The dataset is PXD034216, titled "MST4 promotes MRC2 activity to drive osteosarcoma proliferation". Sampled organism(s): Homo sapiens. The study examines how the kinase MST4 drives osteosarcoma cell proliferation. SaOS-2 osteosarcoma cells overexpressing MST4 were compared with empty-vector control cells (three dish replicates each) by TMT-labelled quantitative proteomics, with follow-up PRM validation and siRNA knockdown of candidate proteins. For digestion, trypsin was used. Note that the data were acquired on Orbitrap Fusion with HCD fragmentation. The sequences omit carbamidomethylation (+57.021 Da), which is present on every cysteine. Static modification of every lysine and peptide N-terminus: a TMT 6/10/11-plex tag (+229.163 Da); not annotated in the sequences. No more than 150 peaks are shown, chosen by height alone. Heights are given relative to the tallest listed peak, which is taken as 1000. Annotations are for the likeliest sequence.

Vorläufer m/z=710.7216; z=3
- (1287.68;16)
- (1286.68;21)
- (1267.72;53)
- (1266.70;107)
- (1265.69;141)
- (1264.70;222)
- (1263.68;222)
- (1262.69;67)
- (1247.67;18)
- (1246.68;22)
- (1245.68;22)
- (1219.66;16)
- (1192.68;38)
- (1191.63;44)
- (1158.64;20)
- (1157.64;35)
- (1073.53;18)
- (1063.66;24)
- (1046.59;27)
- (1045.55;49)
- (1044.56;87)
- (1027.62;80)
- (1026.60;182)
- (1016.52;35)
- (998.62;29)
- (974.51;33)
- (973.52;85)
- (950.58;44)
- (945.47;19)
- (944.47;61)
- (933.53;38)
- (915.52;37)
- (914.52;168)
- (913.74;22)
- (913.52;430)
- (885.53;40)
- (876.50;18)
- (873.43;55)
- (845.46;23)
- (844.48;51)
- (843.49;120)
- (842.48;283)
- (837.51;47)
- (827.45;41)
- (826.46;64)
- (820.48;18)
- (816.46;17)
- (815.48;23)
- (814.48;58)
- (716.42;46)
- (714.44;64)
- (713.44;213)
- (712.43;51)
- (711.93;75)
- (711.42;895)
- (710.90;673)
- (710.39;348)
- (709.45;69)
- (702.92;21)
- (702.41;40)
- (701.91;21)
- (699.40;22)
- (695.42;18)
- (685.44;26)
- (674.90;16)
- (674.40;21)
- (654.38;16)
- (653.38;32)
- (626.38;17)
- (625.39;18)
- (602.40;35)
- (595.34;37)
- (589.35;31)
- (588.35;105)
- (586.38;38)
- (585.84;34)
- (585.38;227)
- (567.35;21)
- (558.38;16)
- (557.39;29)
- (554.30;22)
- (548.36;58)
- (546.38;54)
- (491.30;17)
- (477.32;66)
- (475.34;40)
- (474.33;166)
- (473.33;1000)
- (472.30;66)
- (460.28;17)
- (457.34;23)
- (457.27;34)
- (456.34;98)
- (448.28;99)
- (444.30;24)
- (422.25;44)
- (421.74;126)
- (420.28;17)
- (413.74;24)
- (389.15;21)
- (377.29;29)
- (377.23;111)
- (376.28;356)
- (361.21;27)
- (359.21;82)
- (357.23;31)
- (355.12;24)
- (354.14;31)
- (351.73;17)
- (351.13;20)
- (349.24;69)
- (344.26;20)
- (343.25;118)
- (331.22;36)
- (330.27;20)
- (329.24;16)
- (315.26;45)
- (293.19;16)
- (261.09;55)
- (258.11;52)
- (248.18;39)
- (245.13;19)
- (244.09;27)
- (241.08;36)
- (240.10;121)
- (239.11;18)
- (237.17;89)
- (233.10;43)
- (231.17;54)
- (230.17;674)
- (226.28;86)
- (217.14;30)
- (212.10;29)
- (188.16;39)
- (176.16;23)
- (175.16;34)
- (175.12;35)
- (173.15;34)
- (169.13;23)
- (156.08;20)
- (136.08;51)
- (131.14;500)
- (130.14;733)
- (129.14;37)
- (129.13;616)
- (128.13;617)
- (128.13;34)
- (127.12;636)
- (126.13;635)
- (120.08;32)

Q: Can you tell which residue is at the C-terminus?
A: Lysine, symbol K.

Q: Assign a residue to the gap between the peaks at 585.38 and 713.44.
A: Delta = 128.06; match: glutamine (Q) (residue mass 128.06).

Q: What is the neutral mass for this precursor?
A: With 1.00728 as the proton mass, (m/z − 1.00728) × 3 = 2129.143 Da.

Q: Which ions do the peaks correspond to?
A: 376.28: y1 +K, 473.33: y2 +P, 237.17: y2²⁺, 588.35: y3 +D, 716.42: y4 +Q, 973.52: y6 +EQ, 343.25: b1 +L, 456.34: b2 +L, 585.38: b3 +E, 713.44: b4 +Q, 842.48: b5 +E, 913.52: b6 +A, 1026.60: b7 +L, 1157.64: b8 +M, 1286.68: b9 +E, 826.46: y5-H2O, 413.74: y5-H2O²⁺, 315.26: a1, 557.39: a3, 685.44: a4, 814.48: a5, 885.53: a6, 217.14: LM-CO internal, 233.10: ME-CO internal, 240.10: EQ-H2O internal, 244.09: QD internal, 245.13: LM internal, 258.11: EQ internal, 261.09: ME internal, 230.17: tag ion, 126.13: reporter ion, 127.12: reporter ion, 128.13: reporter ion, 128.13: reporter ion, 129.13: reporter ion, 129.14: reporter ion, 130.14: reporter ion, 131.14: reporter ion, 231.17: tag ion iso1, 344.26: b1 iso1, 457.34: b2 iso1, 474.33: y2 iso1, 475.34: y2 iso2, 558.38: a3 iso1, 586.38: b3 iso1, 589.35: y3 iso1, 714.44: b4 iso1, 815.48: a5 iso1, 843.49: b5 iso1, 844.48: b5 iso2, 914.52: b6 iso1, 915.52: b6 iso2, 1158.64: b8 iso1, 1287.68: b9 iso1

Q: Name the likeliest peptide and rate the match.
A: LLEQEALMEQQDPK
Certainty: 99%

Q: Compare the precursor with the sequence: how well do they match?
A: The m/z calculates to 710.7221, so the error is -0.7 ppm.

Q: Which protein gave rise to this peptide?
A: Formin-like protein 2 (FMNL2, Q96PY5), residues 1002 to 1015.

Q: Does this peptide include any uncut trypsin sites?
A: It has none.